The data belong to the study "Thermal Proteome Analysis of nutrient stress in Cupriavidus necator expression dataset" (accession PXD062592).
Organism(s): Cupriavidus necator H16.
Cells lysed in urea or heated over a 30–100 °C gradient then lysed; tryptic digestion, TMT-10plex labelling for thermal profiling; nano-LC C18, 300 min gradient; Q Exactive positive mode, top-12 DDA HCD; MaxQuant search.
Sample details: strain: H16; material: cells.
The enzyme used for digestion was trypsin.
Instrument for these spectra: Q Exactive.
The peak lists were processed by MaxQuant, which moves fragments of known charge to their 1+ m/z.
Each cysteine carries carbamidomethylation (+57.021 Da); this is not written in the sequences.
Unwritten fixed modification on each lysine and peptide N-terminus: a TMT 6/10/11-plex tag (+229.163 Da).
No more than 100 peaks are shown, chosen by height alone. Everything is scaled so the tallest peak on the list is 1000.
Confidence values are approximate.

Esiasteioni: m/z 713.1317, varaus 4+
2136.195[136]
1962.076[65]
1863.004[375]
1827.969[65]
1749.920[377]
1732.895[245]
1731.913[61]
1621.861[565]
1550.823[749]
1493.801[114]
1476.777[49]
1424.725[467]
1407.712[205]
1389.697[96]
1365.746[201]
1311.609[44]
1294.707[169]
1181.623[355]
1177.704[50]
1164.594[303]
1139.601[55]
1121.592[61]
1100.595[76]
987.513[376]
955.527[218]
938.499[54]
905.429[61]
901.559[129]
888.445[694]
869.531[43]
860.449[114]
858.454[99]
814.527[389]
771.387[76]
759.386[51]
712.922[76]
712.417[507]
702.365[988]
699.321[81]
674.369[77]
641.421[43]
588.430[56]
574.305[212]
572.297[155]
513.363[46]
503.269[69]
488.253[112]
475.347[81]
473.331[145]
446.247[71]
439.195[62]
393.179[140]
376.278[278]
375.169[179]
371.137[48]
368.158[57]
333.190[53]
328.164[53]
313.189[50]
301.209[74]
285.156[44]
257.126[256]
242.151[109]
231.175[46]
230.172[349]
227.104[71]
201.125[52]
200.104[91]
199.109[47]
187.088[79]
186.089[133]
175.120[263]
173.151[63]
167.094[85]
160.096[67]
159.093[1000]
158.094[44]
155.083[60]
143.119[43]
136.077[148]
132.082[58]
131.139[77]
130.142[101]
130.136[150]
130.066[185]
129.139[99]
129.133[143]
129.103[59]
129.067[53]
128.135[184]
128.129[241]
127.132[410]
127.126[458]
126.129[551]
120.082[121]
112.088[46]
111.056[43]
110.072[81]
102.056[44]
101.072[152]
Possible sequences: {"TDGAQWVIQAGQALPEGAVRPHYR": 0.99}
Modifications: only the fixed ones
Intensity explained: 71%
Protein match: Circularly permuted type 2 ATP-grasp protein (H16_A1180, Q0KCF0)
Species: Cupriavidus necator
Neutral mass: 2848.498 Da
Labelled peaks:
ion	m/z
imm Q	101.072
imm E	102.056
imm H	110.072
imm R-NH3	112.088
reporter	126.129
reporter	127.126
reporter	127.132
reporter	128.129
reporter	128.135
int(GA)	129.067
reporter	129.133
reporter	129.139
reporter	130.136
reporter	130.142
reporter	131.139
imm Y	136.077
y1-NH3	158.094
imm W	159.093
imm W isotope	160.096
y1	175.120
int(GQ)	186.089
int(PE-CO)	199.109
int(AQ)	200.104
int(PE)	227.104
whole tag	230.172
whole tag isotope	231.175
int(IQ)	242.151
int(GAQ)	257.126
int(IQA)	313.189
int(AGQA)	328.164
b2	446.247
b3	503.269
y4	572.297
b4	574.305
y12-H2O++	674.369
b5	702.365
a6	860.449
b6	888.445
y8-NH3	938.499
y8	955.527
b7	987.513
b8	1100.595
y10-NH3	1164.594
y10	1181.623
y11	1294.707
y12	1365.746
y13-NH3	1476.777
y13	1493.801
y14	1550.823
y15	1621.861
y16-H2O	1731.913
y16-NH3	1732.895
y16	1749.920
y17	1863.004
y18	1962.076